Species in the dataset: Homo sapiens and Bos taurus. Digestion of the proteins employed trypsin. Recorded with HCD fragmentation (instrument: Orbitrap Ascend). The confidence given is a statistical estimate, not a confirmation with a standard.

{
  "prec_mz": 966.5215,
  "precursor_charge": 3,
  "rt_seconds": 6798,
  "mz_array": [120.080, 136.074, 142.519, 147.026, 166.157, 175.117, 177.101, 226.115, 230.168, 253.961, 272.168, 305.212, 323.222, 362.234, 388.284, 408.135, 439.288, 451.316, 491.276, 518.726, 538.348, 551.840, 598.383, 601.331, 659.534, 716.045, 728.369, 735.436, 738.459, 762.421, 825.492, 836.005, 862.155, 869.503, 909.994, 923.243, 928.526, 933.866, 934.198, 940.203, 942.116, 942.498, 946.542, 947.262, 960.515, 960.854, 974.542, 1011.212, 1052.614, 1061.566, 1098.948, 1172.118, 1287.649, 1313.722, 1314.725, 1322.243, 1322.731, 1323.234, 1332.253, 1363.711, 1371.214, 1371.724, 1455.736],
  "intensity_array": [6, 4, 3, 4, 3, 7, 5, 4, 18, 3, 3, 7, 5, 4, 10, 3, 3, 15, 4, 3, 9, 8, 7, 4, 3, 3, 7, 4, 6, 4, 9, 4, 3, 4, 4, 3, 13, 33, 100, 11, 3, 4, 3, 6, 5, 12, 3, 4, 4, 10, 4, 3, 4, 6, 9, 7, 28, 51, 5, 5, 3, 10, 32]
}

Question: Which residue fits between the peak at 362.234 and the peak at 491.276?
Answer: The residue mass of glutamate (E) is 129.043, which matches the gap of 129.042.

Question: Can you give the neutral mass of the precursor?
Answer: The value is 2896.543 Da, the product of (m/z − 1.00728) and 3.

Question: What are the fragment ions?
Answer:
| m/z | ion |
|---|---|
| 451.316 | y1+ |
| 538.348 | y2+ |
| 738.459 | y4+ |
| 825.492 | y5+ |
| 1052.614 | y7+ |
| 362.234 | b1+ |
| 491.276 | b2+ |
| 762.421 | b5+ |
| 946.542 | b7+ |
| 1061.566 | b8+ |
| 909.994 | y11-H2O++ |
| 928.526 | b7-H2O+ |
| 933.866 | precursor-H3PO4+++ |
| 960.515 | precursor-H2O+++ |
| 960.854 | precursor-NH3+++ |
| 305.212 | tag ion |
| 934.198 | precursor-H3PO4+++ isotope |

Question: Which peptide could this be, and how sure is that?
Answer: (+304.21)-GEALSALDS(+79.97)K(+304.21)ANNLSSLSK(+304.21)
Confidence: almost certain, 98%
Lower-ranked matches: nothing close

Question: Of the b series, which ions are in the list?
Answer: b1, b2, b5, b7 and b8.

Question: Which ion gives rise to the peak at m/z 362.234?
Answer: The peak at m/z 362.234 comes from b1+, that is, the first residue (G), charge 1+.

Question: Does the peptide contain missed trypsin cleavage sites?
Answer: The count is 1, after K10.